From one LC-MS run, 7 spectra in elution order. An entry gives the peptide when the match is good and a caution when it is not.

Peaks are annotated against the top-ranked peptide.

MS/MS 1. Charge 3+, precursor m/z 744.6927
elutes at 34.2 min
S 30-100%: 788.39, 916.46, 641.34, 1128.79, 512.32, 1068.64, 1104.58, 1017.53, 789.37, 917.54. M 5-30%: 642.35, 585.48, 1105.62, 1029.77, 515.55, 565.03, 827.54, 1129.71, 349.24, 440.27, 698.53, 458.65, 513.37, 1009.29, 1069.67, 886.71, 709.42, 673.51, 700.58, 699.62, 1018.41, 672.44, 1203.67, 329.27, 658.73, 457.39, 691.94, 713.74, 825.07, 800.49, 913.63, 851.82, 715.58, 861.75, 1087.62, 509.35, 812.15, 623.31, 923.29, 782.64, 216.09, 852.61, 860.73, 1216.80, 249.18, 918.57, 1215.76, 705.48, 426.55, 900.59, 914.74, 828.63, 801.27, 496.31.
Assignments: {"b3": 329.27, "y2": 349.24, "b4": 457.39, "y7²⁺": 509.35, "y3": 512.32, "y3 13C": 513.37, "b9²⁺": 515.55, "b10²⁺": 565.03, "b5": 585.48, "y4-H2O": 623.31, "y4": 641.34, "y4 13C": 642.35, "b6": 698.53, "y5": 788.39, "y5 13C": 789.37, "b7": 827.54, "b7 13C": 828.63, "y6": 916.46, "y6 13C": 917.54, "y16²⁺": 1009.29, "y7": 1017.53, "y7 13C": 1018.41, "b17²⁺ or b9": 1029.77, "y8": 1104.58, "y8 13C": 1105.62, "b10": 1128.79, "b10 13C": 1129.71, "y9": 1203.67, "b11": 1215.76}
Peptide matches:
1. SKIQKLESDVSTQM[+15.9949]EYC[+71.0371]R (70%)
Observed mass: 2231.056 Da

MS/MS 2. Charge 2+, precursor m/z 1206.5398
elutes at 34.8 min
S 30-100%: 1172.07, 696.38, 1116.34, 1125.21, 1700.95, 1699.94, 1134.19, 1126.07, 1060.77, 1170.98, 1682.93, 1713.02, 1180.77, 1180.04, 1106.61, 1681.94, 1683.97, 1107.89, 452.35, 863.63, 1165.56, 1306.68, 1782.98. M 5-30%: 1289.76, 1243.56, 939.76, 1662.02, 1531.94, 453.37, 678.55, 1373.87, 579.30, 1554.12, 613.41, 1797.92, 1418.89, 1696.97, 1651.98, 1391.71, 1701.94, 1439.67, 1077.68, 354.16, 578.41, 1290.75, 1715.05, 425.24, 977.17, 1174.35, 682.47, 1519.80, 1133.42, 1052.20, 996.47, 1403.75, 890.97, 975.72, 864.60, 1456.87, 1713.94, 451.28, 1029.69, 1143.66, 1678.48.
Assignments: {"b3-NH3": 354.16, "b4-H2O": 452.35, "y5": 613.41, "y6-H2O": 682.47, "b6-NH3": 696.38, "y7": 863.63, "y7 13C": 864.60, "y8-NH3": 975.72, "y9": 1106.61, "b11-NH3": 1289.76, "b11-NH3 13C": 1290.75, "b11": 1306.68, "b12-NH3": 1403.75, "y12": 1418.89, "b13-H2O": 1531.94, "y14": 1699.94, "y14 13C": 1700.95, "b14": 1713.02, "b14 13C": 1713.94, "y15-NH3": 1797.92}
Peptide matches:
1. QNQVKDNENVVNEYSSHLEK + a calcium ion in place of two protons (+37.947 Da) (site open) (40%)
Observed mass: 2411.065 Da

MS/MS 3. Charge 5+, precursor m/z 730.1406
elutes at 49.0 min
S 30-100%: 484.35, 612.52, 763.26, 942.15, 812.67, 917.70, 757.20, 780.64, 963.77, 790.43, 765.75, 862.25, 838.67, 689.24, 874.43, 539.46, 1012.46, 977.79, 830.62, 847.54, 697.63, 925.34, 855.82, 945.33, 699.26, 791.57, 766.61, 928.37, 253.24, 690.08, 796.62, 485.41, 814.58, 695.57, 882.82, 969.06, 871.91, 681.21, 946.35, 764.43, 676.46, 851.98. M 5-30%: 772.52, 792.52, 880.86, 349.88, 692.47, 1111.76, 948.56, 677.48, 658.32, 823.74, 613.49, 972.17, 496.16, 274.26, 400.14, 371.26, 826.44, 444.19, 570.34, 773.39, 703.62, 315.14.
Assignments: {"b4": 484.35, "b4 13C": 485.41, "y4": 539.46, "b5": 612.52, "b5 13C": 613.49, "y5-H2O or b11²⁺": 658.32, "y5": 676.46, "y6-H2O or y19-H2O³⁺": 772.52, "y6": 790.43, "y6 13C": 791.57, "b7": 814.58, "b14²⁺": 847.54, "y15²⁺": 942.15, "y23³⁺": 945.33, "y16²⁺": 977.79, "b17²⁺": 1012.46, "y9": 1111.76}
Peptide matches:
1. LRVDKN[+0.9840]SWQEGDTYAC[+57.0215]VVM[+15.9949]HEALHNHYTQK (70%)
2. LRVDKNSWQ[+0.9840]EGDTYAC[+57.0215]VVM[+15.9949]HEALHNHYTQK (15%)
Observed mass: 3645.667 Da

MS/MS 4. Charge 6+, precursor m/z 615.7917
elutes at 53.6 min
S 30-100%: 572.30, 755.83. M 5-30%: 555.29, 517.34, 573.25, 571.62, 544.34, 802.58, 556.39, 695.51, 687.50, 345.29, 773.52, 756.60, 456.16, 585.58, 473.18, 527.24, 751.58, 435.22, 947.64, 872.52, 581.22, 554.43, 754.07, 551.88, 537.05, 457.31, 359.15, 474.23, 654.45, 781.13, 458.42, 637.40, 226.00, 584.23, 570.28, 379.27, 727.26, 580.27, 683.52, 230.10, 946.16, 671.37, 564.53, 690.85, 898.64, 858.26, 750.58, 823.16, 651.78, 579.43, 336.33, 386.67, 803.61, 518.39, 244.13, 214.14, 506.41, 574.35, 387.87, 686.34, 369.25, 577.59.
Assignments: {"b2": 230.10, "y3": 345.29, "b3": 359.15, "b4-NH3": 456.16, "b4": 473.18, "y10²⁺": 551.88, "b5-NH3 or y5-NH3": 555.29, "b5 or y5": 572.30, "b6": 671.37, "b13²⁺": 751.58, "y7": 773.52, "y8": 872.52, "y16²⁺": 947.64}
Peptide matches:
1. DNENVVNEYSSHLEKHQLYIHETVNSNIPTK, carrying a calcium ion in place of two protons (+37.947 Da) at an undetermined site (40%)
Observed mass: 3688.707 Da

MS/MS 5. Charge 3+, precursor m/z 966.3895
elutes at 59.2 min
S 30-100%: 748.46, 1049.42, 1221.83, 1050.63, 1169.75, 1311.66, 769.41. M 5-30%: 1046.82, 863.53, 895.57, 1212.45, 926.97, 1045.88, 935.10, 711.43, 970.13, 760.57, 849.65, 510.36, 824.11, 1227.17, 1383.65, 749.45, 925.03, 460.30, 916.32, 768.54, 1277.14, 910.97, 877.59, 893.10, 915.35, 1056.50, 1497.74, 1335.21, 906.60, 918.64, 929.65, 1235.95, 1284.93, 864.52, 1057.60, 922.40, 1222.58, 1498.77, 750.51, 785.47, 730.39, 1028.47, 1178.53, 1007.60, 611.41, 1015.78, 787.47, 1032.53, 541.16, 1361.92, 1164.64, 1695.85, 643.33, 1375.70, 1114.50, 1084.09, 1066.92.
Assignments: {"y4": 510.36, "y5": 611.41, "b12²⁺": 643.33, "y6-H2O": 730.39, "y6": 748.46, "b7-H2O": 769.41, "b7": 787.47, "y7": 863.53, "y7 13C": 864.52, "y15-H2O²⁺": 906.60, "y15²⁺": 915.35, "b17²⁺": 925.03, "y8-NH3": 1032.53, "y8": 1049.42, "y9": 1164.64, "y21²⁺": 1221.83, "y10": 1311.66, "y23²⁺": 1335.21, "y12": 1497.74, "y12 13C": 1498.77}
Peptide matches:
1. EVVKSEDGSDC[+57.0215]GDADFDWDHTFSTR + a sodium ion in place of a proton (+21.982 Da) (site open) (90%)
Observed mass: 2896.147 Da

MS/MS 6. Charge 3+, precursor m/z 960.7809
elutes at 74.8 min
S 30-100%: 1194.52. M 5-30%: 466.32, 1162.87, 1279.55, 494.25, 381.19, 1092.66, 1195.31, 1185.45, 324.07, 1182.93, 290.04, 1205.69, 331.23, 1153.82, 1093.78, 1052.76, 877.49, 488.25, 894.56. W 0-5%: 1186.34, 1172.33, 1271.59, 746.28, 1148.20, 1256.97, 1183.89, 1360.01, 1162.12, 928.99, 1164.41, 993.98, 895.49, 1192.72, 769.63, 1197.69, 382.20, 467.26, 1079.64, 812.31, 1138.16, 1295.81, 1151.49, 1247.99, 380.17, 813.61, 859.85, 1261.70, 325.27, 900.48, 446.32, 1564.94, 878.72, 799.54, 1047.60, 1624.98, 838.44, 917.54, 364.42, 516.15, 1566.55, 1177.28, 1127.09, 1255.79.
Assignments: {"b2": 324.07, "b3": 381.19, "b3 13C": 382.20, "a4": 466.32, "b4": 494.25, "b14²⁺": 838.44, "y8": 877.49, "y10": 1092.66, "y10 13C": 1093.78, "y21-H2O²⁺ or y21-NH3²⁺": 1185.45, "y21²⁺": 1194.52, "y11": 1205.69, "b10": 1261.70, "y23²⁺": 1279.55}
Peptide matches:
1. YC[+57.0215]GIPGEYWLGNDKISQLTNM[+15.9949]GPTK, carrying a sodium ion in place of a proton (+21.982 Da) at an undetermined site (40%)
Observed mass: 2879.321 Da

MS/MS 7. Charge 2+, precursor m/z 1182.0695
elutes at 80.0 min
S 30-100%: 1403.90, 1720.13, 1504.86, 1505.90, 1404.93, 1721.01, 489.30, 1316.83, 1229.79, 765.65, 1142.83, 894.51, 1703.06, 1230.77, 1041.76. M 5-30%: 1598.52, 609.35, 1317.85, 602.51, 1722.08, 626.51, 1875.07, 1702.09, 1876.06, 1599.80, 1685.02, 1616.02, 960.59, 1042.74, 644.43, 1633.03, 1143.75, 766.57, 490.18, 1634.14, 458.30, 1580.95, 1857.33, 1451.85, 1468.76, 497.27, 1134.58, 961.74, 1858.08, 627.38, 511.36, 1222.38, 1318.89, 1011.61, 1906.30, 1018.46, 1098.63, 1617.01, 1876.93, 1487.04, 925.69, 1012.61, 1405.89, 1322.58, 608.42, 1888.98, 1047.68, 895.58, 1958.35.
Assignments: {"b4": 458.30, "y4": 489.30, "y4 13C": 490.18, "y5": 602.51, "b6-H2O": 626.51, "b6": 644.43, "y6": 765.65, "y6 13C": 766.57, "y7": 894.51, "y7 13C": 895.58, "b9": 960.59, "b9 13C": 961.74, "y18²⁺": 1018.46, "y8": 1041.76, "y8 13C": 1042.74, "b10": 1047.68, "b11": 1134.58, "y9": 1142.83, "y9 13C": 1143.75, "y10": 1229.79, "y10 13C": 1230.77, "y11": 1316.83, "y11 13C": 1317.85, "b13": 1322.58, "y12": 1403.90, "y12 13C": 1404.93, "b14-H2O": 1451.85, "y13": 1504.86, "y13 13C": 1505.90, "b15-H2O": 1580.95, "y14-NH3": 1616.02, "y14-NH3 13C": 1617.01, "y14": 1633.03, "y14 13C": 1634.14, "y15": 1720.13, "y15 13C": 1721.01, "b17": 1875.07, "b17 13C": 1876.06, "y17-NH3": 1888.98, "y17": 1906.30}
Peptide matches:
1. NN[+0.9840]VESVSQTSSSTFEYITQLK (50%)
2. N[+0.9840]NVESVSQTSSSTFEYITQLK (45%)
Observed mass: 2362.124 Da

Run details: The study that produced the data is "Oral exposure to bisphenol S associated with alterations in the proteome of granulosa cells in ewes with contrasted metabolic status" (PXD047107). The sample material stems from Ovis aries. The sample: strain: Ile-de-France; material: granulosa cells from preovulatory follicles; fraction: gel band 2. Digest: trypsin. Recorded on LTQ Orbitrap Velos. Fragments were measured at unit resolution, so match them within 0.5 m/z.